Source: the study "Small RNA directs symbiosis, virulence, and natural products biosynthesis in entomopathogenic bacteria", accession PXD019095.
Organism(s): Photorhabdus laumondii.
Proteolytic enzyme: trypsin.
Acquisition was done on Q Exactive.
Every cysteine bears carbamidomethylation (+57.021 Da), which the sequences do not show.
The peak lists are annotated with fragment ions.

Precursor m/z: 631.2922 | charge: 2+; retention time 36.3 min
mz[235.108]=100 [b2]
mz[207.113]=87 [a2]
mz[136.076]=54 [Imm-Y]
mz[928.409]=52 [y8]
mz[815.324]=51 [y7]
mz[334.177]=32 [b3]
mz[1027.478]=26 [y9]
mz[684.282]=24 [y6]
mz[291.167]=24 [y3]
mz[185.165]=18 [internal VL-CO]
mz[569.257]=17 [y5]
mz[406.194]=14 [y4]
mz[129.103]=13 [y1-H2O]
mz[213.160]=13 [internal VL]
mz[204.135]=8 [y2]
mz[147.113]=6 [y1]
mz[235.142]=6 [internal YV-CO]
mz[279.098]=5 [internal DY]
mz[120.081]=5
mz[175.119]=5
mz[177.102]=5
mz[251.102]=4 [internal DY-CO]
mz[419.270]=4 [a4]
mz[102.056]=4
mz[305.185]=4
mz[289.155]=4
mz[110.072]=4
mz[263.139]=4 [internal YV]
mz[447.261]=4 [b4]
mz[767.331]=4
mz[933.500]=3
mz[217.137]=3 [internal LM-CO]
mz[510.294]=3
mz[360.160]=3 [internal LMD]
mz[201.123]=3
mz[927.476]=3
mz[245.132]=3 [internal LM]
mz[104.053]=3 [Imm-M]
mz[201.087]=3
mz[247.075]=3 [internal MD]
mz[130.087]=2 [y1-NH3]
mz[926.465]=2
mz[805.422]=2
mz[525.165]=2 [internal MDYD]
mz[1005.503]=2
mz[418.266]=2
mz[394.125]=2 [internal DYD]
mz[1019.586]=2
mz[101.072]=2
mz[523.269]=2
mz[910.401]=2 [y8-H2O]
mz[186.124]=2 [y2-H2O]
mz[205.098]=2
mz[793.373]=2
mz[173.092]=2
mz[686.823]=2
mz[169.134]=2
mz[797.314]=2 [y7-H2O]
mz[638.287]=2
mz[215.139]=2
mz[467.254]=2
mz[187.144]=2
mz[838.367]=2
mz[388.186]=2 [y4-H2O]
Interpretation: AYVLMDYDSGK, 0.99
Mods: none
Chemical formula: C56H84N12O19S
Calculated mass: 1260.5696 Da
Cleavages seen: 9 of 10
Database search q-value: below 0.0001
Protein match: serine-type D-Ala-D-Ala carboxypeptidase (GPY51_00530, A0A6L9JI25)
Residues: 41-51
Taxon: Photorhabdus laumondii
Order taken from the database: A1-Y2